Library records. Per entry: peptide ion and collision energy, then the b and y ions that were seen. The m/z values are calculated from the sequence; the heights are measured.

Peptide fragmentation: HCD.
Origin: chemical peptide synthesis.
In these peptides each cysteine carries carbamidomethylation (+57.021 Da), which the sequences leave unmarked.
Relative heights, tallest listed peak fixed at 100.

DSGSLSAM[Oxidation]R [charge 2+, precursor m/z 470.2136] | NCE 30
175.1190	23	y1
203.0663	34	b2
260.0877	6	b3
297.1574	4	y5^2
347.1198	16	b4
393.1915	26	y3
480.2235	100	y4
593.3076	47	y5
680.3396	24	y6
737.3610	50	y7

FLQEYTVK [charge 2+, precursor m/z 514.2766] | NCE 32
147.1128	16	y1
246.1812	12	y2
261.1598	17	b2
347.2289	19	y3
389.2183	3	b3
510.2922	26	y4
639.3348	33	y5
767.3934	100	y6
880.4775	36	y7

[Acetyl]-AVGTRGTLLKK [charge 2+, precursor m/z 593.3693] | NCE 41
147.1128	72	y1
213.1234	14	b2
270.1448	13	b3
275.2078	46	y2
371.1925	10	b4
388.2918	5	y3
527.2936	22	b5
536.8455	2	y10^2
584.3151	5	b6
659.4450	3	y6
685.3628	52	b7
798.4468	100	b8
911.5309	65	b9
916.5938	2	y8
973.6153	10	y9
1039.6259	45	b10

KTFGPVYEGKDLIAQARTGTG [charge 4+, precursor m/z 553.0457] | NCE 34
177.0870	10	y2
230.1499	9	b2
266.1499	4	b5^2
377.2183	3	b3
381.1987	4	y8^2
434.2398	39	b4
491.2572	20	y5
531.2925	15	b5
554.2953	3	b10^2
562.2944	100	y6
611.8088	42	b11^2
630.3610	49	b6
644.3544	9	y13^2
659.3582	10	b18^3
668.3508	48	b12^2
678.3654	6	b19^3
690.3529	73	y7
708.8757	6	y14^2
724.8928	9	b13^2
760.4114	3	b14^2
761.3900	86	y8
790.4073	12	y15^2
793.4243	13	b7
874.4741	14	y9
922.4669	11	b8
979.4883	5	b9
987.5582	4	y10
1102.5851	7	y11
1107.5834	5	b10

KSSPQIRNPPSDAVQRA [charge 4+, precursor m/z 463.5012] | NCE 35
216.1343	3	b2
237.1452	6	y4^2
246.1561	8	y2
264.6425	1	b5^2
272.6637	2	y5^2
374.2146	96	y3
399.2350	6	b7^2
456.2565	100	b8^2
470.7460	2	y9^2
473.2831	50	y4
504.7829	22	b9^2
528.2776	3	b5
544.3202	26	y5
553.3093	3	b10^2
596.8253	7	b11^2
654.3387	44	b12^2
659.3471	14	y6
662.3600	2	y12^2
689.8573	12	b13^2
746.3792	8	y7
843.4319	1	y8
911.5057	2	b8

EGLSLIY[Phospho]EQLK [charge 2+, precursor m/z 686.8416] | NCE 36
147.1128	12	y1
187.0713	48	b2
260.1969	12	y2
300.1554	10	b3
387.1874	9	b4
388.2554	15	y3
437.2095	6	y6^2
493.7516	4	y7^2
500.2715	3	b5
517.2980	21	y4
760.3277	98	y5
856.3852	5	b7
873.4117	100	y6
986.4958	42	y7
1073.5278	54	y8
1186.6119	1	y9

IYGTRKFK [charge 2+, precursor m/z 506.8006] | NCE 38
147.1128	26	y1
277.1547	4	b2
294.1812	5	y2
450.2585	20	y7^2
591.3250	4	b5
679.4250	5	y5
719.4199	23	b6
736.4464	100	y6
866.4883	4	b7
899.5098	99	y7